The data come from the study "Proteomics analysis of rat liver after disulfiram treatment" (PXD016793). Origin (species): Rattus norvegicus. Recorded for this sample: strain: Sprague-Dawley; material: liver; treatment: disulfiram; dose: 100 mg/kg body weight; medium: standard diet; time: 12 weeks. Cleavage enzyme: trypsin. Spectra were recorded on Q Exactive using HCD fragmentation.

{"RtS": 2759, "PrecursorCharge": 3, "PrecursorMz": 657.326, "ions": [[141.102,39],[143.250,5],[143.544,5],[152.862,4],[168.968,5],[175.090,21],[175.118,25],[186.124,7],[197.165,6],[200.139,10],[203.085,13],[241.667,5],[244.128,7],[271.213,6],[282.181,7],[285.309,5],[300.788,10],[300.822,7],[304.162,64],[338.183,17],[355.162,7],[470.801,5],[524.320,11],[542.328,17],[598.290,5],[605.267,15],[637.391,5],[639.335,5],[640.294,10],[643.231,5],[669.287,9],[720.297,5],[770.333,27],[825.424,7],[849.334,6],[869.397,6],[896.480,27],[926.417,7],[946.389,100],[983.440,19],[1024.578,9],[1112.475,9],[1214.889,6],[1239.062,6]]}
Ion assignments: 141.102 (b2-H2O++), 175.118 (y1), 186.124 (b1), 200.139 (internal AK), 244.128 (internal KD), 271.213 (a2), 282.181 (b2-NH3), 304.162 (y2), 355.162 (internal PDAA), 524.320 (b4-H2O), 542.328 (b4), 605.267 (y4), 643.231 (internal PEDWD), 720.297 (y5), 849.334 (y6), 896.480 (b8), 946.389 (y7), 1024.578 (b9)
Proposed sequence: [+57.0215]-KIKDPDAAKPEDWDER
Conf.: low
Other candidates: K[+57.0215]IKDPDAAKPEDWDER, low
The fragments leave the site open.
Source protein: Calreticulin (Calr, P18418)
Taxon: Rattus norvegicus
Neutral mass: 1968.956 Da